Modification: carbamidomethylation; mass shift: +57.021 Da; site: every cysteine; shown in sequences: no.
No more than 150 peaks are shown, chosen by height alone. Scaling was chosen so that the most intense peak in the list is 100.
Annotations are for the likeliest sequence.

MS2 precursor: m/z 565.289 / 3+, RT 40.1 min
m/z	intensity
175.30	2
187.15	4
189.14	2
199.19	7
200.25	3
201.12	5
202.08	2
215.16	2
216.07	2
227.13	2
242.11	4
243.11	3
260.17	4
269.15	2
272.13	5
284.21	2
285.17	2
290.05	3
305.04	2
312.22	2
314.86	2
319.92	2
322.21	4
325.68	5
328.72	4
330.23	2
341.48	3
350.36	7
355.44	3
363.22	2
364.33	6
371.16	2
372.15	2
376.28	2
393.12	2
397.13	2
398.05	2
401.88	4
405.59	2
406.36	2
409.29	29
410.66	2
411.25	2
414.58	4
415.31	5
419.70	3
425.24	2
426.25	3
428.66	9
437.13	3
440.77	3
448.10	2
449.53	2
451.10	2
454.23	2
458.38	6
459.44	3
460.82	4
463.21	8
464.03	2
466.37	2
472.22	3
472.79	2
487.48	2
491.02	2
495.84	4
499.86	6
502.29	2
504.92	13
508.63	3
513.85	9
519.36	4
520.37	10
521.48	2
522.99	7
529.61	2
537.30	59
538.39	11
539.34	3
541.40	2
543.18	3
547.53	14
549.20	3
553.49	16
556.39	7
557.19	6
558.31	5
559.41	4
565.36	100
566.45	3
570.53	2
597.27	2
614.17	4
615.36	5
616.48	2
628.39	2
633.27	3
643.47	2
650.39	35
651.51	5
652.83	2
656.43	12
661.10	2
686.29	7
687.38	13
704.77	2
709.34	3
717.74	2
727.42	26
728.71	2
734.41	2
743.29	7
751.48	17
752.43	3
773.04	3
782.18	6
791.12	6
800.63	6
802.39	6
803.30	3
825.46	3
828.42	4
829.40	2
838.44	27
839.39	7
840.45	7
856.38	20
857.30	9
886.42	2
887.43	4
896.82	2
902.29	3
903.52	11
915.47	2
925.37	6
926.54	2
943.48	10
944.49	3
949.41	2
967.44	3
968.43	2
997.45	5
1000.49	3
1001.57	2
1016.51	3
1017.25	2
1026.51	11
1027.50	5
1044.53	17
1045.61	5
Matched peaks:
b2 242.11
y2 322.21
y5²⁺ 325.68
b6²⁺ 364.33
y3 409.29
b7²⁺ 428.66
b8-H2O²⁺ 463.21
b9-H2O²⁺ 513.85
b9²⁺ 522.99
y4 537.30
y4 M+1 538.39
y5 650.39
y5 M+1 651.51
b5 656.43
b6 727.42
y6 751.48
y6 M+1 752.43
y13²⁺ 791.12
y7 838.44
b7 856.38
b7 M+1 857.30
b8 943.48
b8 M+1 944.49
y8 967.44
b9-H2O 1026.51
b9 1044.53
b9 M+1 1045.61
Peptide: LQREEAESTLQSFR
Probability: 0.99
Formula: C71H116N22O26 | Share of listed intensity explained: 40% | Backbone bonds with an ion: 10 of 13 | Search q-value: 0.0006 | Organism: Mus musculus | Peptide ends: one end was not made by the enzyme

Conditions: This sample is of Mus musculus origin. Conditions of this sample: material: oncogene-expressing (E1A, HRas G12V) mouse embryonic fibroblasts; genotype: Rnf144b knockdown (shRNA); medium: DMEM with 10% FBS. For digestion, trypsin was used. Instrument = Orbitrap Eclipse; fragmentation = HCD. MS2 resolution: low (0.5 m/z tolerance).